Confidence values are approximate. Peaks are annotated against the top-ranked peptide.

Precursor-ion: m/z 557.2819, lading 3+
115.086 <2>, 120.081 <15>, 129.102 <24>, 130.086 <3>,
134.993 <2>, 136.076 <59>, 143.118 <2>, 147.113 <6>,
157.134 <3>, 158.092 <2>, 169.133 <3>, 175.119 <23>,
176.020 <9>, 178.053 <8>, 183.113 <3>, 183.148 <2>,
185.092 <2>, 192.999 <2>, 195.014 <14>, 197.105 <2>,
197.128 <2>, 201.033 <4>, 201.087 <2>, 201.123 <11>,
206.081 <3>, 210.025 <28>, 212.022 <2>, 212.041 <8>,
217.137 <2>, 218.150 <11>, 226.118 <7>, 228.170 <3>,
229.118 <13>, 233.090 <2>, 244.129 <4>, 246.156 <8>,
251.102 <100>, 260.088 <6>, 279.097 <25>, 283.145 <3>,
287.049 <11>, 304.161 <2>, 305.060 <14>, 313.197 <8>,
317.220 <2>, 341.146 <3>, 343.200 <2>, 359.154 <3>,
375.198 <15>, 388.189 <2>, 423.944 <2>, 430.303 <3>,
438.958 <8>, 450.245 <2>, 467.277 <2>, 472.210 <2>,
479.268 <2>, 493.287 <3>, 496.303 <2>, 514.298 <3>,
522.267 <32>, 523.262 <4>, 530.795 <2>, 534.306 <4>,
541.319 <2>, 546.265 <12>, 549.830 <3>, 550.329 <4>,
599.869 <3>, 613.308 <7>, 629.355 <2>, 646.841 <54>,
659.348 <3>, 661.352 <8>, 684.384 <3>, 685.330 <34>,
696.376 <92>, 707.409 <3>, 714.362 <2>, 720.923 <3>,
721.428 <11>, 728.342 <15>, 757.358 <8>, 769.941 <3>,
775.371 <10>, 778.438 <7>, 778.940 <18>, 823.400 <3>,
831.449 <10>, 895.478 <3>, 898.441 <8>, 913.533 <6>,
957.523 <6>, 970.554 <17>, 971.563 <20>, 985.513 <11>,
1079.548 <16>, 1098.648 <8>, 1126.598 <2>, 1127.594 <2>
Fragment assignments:
- 175.119: y1
- 304.161: y2
- 375.198: y3
- 522.267: y4
- 685.330: y5
- 1079.548: y9
- 646.841: y11++
- 696.376: y12++
- 279.097: b2
- 775.371: b7
- 388.189: b7++
- 985.513: b9
- 158.092: y1-NH3
- 757.358: b7-H2O
- 251.102: a2
- 185.092: int PS
- 201.087: int AE
- 313.197: int VGR
- 120.081: imm F
- 136.076: imm Y
Assignment: DYVGRPSPLYFAER
Match confidence: secure
Calculated mass: 1668.8260 Da
Bonds covered: 9 of 13
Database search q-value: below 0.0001
Protein: Tryptophan synthase beta chain (trpB, P07345)
Taxon: Pseudomonas aeruginosa
Another precursor seems to contribute: IDGSVVKGPSLADLVAK (3+), giving y1 147.113, y2 218.150, b2 229.118, y3 317.220, y4 430.303, y9 913.533, y10 970.554, y11 1098.648

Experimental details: The sample analysed here came from Pseudomonas aeruginosa PAO1. Cells lysed by sonication; protein precipitated with ammonium acetate in methanol, reduced, alkylated and digested with trypsin; nanoLC-MS/MS on an EASY-nLC 1000 with a Q Exactive Plus, label-free shotgun proteomics. Proteins were proteolysed with trypsin.